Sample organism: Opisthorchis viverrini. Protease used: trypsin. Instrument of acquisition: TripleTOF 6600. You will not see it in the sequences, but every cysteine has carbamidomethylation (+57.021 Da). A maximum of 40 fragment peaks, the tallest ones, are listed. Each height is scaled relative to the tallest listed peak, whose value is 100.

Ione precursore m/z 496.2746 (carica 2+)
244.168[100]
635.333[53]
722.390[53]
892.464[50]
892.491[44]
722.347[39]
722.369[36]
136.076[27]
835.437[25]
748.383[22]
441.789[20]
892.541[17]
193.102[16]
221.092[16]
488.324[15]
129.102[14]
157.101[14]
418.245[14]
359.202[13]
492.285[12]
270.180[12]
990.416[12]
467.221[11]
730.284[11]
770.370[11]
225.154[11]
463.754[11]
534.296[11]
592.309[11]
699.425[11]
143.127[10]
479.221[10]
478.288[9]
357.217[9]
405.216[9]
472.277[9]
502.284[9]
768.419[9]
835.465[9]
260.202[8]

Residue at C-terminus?
That is lysine (K).

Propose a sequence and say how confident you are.
* VGLSYLDPK 99%

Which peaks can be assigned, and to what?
{"244.168": "y2", "635.333": "y5", "892.491": "y8", "722.369": "y6", "136.076": "immonium Y", "748.383": "b7", "129.102": "a2", "270.180": "b3", "357.217": "b4", "472.277": "y4", "835.465": "y7"}

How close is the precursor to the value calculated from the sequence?
With a calculated m/z of 496.2766, the error comes to -4.0 ppm.